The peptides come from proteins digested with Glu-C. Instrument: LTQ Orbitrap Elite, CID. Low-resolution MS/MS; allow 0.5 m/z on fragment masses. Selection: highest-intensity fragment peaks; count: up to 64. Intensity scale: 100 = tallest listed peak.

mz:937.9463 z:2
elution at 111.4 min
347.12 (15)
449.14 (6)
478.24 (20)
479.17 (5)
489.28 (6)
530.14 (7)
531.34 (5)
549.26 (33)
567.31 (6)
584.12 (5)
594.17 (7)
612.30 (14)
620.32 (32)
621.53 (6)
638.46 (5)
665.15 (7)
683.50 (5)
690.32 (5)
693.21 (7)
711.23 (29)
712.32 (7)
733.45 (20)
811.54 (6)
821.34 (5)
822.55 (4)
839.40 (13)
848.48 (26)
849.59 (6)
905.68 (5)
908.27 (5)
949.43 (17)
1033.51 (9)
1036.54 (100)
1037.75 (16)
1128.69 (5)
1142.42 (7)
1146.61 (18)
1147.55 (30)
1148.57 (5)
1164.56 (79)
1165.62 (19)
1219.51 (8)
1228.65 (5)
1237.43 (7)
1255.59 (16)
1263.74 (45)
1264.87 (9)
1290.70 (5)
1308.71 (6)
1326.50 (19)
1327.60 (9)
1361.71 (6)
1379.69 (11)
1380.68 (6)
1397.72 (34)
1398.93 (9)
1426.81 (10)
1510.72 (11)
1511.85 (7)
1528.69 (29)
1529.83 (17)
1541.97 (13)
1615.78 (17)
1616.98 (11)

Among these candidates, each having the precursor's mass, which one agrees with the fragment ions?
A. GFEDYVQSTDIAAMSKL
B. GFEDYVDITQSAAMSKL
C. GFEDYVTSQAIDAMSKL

A: GFEDYVQSTDIAAMSKL.

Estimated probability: 99%
Interpreted peaks:
| m/z | ion |
|---|---|
| 347.12 | y_3 |
| 449.14 | b_4 |
| 478.24 | y_4 |
| 479.17 | y_4 13C |
| 549.26 | y_5 |
| 584.12 | a_5 |
| 594.17 | b_5-H2O |
| 612.30 | b_5 |
| 620.32 | y_6 |
| 683.50 | a_6 |
| 693.21 | b_6-H2O |
| 711.23 | b_6 |
| 712.32 | b_6 13C |
| 733.45 | y_7 |
| 811.54 | a_7 |
| 821.34 | b_7-H2O |
| 839.40 | b_7 |
| 848.48 | y_8 |
| 849.59 | y_8 13C |
| 908.27 | b_8-H2O |
| 949.43 | y_9 |
| 1036.54 | y_10 |
| 1142.42 | b_10 |
| 1146.61 | y_11-H2O |
| 1147.55 | y_11-NH3 |
| 1148.57 | y_11-NH3 13C |
| 1164.56 | y_11 |
| 1165.62 | y_11 13C |
| 1237.43 | b_11-H2O |
| 1255.59 | b_11 |
| 1263.74 | y_12 |
| 1264.87 | y_12 13C |
| 1308.71 | b_12-H2O |
| 1326.50 | b_12 |
| 1327.60 | b_12 13C |
| 1379.69 | b_13-H2O |
| 1397.72 | b_13 |
| 1426.81 | y_13 |
| 1510.72 | b_14-H2O |
| 1511.85 | b_14-H2O 13C |
| 1528.69 | b_14 |
| 1529.83 | b_14 13C |
| 1541.97 | y_14 |
| 1615.78 | b_15 |
| 1616.98 | b_15 13C |